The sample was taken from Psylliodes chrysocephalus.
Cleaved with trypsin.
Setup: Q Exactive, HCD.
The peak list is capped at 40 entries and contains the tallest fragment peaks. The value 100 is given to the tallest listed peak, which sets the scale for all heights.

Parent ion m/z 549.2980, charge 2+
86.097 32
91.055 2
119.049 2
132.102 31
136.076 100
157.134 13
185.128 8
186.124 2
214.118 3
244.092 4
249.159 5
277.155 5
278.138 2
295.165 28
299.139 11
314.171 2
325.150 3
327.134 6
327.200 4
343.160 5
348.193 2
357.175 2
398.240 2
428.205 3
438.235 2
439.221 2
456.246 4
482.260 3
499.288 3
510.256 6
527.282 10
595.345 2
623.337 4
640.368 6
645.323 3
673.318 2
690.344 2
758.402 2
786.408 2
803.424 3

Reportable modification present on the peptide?
Nope.

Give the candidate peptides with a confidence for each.
ALENVLYYL [firm]

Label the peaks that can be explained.
imm L/I 86.10, y1 132.10, imm Y 136.08, a2 157.13, b2 185.13, internal NV-CO 186.12, internal NV 214.12, internal EN 244.09, y2-H2O 277.16, y2 295.17, internal YY-CO 299.14, b3 314.17, internal ENV-H2O 325.15, internal YY 327.13, internal NVL 327.20, internal ENV 343.16, internal LEN 357.18, internal LENV 456.25, a5 499.29, b5-NH3 510.26, b5 527.28, b6-NH3 623.34, b6 640.37, b7-NH3 786.41, b7 803.42